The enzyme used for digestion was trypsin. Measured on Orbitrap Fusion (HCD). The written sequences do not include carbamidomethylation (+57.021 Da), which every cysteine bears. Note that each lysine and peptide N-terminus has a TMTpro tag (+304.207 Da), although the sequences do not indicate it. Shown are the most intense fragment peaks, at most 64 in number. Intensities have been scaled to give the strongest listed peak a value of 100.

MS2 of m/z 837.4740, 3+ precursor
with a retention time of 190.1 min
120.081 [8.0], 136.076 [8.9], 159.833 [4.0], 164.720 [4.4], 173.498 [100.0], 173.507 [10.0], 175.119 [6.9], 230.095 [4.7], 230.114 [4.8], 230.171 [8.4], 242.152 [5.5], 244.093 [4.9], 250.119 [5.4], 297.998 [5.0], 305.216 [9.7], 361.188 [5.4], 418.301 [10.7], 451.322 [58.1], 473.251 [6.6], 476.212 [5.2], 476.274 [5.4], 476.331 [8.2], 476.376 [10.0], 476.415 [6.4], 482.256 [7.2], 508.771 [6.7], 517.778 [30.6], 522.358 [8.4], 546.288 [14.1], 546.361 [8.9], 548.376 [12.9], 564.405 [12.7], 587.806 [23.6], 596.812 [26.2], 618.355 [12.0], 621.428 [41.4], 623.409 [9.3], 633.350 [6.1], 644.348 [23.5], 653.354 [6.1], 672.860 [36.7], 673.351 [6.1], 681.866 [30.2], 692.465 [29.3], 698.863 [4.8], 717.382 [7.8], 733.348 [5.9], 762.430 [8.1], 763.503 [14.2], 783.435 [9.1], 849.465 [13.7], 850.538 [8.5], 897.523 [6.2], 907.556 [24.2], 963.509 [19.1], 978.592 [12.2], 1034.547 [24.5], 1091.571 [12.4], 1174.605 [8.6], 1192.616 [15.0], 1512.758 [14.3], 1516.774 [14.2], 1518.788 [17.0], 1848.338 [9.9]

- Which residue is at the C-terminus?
  K, that is, lysine.

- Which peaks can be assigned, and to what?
  230.114 (internal-AGT), 242.152 (internal-LGA), 305.216 (intact tag), 418.301 (b1), 451.322 (y1), 546.361 (b3), 564.405 (y2), 621.428 (y3), 692.465 (y4), 763.503 (y5), 849.465 (b6), 850.538 (y6), 907.556 (y7), 963.509 (b7), 978.592 (y8), 1034.547 (b8), 1091.571 (b9), 1174.605 (b10-H2O), 1192.616 (b10)

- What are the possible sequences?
  * LGASSENAGTLGAVAGSAAGLK, confident

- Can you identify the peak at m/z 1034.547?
  Peak m/z 1034.547 -> b8: the first 8 residues (LGASSENA), charge 1+.

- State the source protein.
  Multifunctional protein CAD (Cad, B2RQC6), residues 1535 to 1556.